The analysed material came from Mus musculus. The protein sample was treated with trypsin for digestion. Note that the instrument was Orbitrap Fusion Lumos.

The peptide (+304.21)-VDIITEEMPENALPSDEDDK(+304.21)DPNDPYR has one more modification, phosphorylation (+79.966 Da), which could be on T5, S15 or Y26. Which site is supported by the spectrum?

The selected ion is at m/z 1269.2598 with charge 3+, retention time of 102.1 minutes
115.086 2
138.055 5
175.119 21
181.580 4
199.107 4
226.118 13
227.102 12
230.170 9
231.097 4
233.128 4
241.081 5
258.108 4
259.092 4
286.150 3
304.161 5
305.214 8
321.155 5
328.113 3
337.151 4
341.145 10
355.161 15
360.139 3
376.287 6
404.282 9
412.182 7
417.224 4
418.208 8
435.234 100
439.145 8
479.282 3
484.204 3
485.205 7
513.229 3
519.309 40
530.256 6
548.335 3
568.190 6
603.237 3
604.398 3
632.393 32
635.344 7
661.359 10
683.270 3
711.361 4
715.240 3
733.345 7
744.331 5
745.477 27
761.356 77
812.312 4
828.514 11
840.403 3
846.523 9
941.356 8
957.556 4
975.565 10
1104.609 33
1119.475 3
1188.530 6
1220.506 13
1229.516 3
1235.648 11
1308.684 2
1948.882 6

The site is S15, that is, (+304.21)-VDIITEEMPENALPS(+79.97)DEDDK(+304.21)DPNDPYR. Compatible with b6+ at 975.565, b7+ at 1104.609 and b8+ at 1235.648: S15. Not compatible: T5. Placement on S15 fits y3+ at 435.234, y6+ at 761.356 and y8+ at 1308.684; placement on Y26 does not.

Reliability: 0.99
Ions assigned:
  435.234 y3+
  761.356 y6+
  519.309 b2+
  1104.609 b7+
  632.393 b3+
  745.477 b4+
  175.119 y1+
  227.102 int PE
  828.514 b5-H2O+
  1235.648 b8+
  975.565 b6+
  341.145 int PEN
  846.523 b5+
  404.282 b1+
  418.208 y3-NH3+
  305.214 tag ion
  412.182 int PENA
  376.287 a1+
  1948.882 y14-H3PO4+
  744.331 y6-NH3+
  241.081 int EE-H2O
  321.155 y2-NH3+
  231.097 int TE
  199.107 int PE-CO
  417.224 y3-H2O+
  259.092 int EE
  957.556 b6-H2O+
  548.335 int DK(+304.21)
  604.398 a3+
  360.139 int TEE
  1308.684 y8+